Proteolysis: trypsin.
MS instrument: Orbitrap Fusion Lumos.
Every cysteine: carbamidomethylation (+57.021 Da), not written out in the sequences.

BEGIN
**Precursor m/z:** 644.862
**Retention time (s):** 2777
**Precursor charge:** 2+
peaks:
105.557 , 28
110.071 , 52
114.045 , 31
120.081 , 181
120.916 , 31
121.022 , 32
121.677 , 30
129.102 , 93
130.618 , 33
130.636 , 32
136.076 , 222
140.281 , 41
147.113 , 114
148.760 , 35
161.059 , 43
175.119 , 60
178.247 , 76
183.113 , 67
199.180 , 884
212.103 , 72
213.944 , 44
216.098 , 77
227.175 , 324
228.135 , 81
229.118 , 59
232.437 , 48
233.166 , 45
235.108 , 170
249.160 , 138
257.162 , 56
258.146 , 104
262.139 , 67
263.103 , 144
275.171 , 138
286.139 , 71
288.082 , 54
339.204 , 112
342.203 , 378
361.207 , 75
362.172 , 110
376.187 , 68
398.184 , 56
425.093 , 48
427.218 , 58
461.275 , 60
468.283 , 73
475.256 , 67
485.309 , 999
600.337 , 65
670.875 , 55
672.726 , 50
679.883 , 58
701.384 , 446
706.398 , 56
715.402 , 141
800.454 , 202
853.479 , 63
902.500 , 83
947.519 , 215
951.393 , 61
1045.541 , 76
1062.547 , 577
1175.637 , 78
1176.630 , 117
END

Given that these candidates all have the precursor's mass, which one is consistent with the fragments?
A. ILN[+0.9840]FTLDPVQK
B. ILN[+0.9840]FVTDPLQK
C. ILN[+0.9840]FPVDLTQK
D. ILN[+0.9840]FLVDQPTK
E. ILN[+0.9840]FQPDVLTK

B: ILN[+0.9840]FVTDPLQK. Totals of matched b and y ions: 8 for A, 11 for B, 8 for C, 7 for D and 7 for E.

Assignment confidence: 99%
Identified fragments: 120.081 = imm. F; 129.102 = y1-H2O; 147.113 = y1; 199.180 = a2; 227.175 = b2; 229.118 = int LN[+0.9840]; 235.108 = int N[+0.9840]F-CO; 257.162 = y2-H2O; 258.146 = y2-NH3; 263.103 = int N[+0.9840]F; 275.171 = y2; 339.204 = int PLQ; 342.203 = b3; 362.172 = int N[+0.9840]FV; 376.187 = int LN[+0.9840]F; 427.218 = int TDPL; 468.283 = y4-NH3; 475.256 = int LN[+0.9840]FV; 485.309 = y4; 600.337 = y5; 701.384 = y6; 800.454 = y7; 947.519 = y8; 1062.547 = y9; 1175.637 = y10